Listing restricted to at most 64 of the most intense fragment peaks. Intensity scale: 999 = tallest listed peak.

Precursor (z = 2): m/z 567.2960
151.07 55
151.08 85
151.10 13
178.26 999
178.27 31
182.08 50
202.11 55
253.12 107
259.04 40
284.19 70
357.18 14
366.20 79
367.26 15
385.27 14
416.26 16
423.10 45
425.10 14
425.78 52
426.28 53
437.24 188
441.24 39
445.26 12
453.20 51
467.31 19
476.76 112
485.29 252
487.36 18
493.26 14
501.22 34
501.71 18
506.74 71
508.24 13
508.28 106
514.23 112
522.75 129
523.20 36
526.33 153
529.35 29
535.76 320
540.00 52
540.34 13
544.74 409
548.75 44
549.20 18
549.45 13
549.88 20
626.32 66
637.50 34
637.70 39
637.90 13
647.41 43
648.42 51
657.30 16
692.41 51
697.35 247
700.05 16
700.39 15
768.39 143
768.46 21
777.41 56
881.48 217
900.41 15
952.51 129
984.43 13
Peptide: INEPTAAAIAY - 85%; else INEPTAAALAY - 15%
Mods: none; Elemental formula: C51H80N12O17; Explained intensity: 27%; Bond coverage: 6 of 10; Order not shown by the fragments: I1-E3, P4-A6
Peak annotations (first sequence):
y1 182.08
y2 253.12
y3 366.20
y4 437.24
y5 508.28
y8 777.41
b3 357.18
b6 626.32
b7 697.35
b8 768.39
b9 881.48
b10 952.51

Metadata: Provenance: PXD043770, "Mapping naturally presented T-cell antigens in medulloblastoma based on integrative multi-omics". Biological source: Homo sapiens. Sample details: material: brain tumor tissue; clinical group: medulloblastoma; extract: HLA class I immunoprecipitation (W6/32). There was no protease digestion in this experiment. Instrument: Orbitrap Fusion Lumos (fragmentation by CID).